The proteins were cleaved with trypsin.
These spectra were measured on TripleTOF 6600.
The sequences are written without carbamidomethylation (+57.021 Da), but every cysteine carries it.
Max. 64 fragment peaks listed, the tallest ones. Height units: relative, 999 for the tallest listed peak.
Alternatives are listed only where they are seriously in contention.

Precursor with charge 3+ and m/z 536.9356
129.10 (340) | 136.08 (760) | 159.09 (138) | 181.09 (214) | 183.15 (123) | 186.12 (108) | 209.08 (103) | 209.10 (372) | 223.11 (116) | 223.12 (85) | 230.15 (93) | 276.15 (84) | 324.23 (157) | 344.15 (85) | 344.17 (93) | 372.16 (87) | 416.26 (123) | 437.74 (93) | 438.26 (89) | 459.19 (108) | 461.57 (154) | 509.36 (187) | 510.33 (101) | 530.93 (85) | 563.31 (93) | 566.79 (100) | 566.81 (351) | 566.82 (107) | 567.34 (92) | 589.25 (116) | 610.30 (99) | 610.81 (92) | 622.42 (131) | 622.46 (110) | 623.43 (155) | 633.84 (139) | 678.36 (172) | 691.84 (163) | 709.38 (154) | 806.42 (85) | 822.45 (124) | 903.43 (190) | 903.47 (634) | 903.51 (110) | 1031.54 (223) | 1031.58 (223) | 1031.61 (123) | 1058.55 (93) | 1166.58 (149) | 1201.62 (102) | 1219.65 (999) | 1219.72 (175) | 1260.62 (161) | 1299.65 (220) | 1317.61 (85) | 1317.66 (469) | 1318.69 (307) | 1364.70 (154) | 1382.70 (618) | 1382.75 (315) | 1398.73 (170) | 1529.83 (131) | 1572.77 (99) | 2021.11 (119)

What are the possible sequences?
{"EPYSTKPQDFQIR": 0.99}

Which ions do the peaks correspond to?
136.08 immonium Y, 209.10 b2-18, 230.15 internal-TK, 372.16 b3-18, 416.26 y3, 459.19 b4-18, 461.57 y11^3+, 530.93 p-18^3+, 566.81 y9^2+, 678.36 y5, 806.42 y6, 903.47 y7, 1031.58 y8, 1201.62 y10-18, 1219.65 y10, 1364.70 y11-18, 1382.70 y11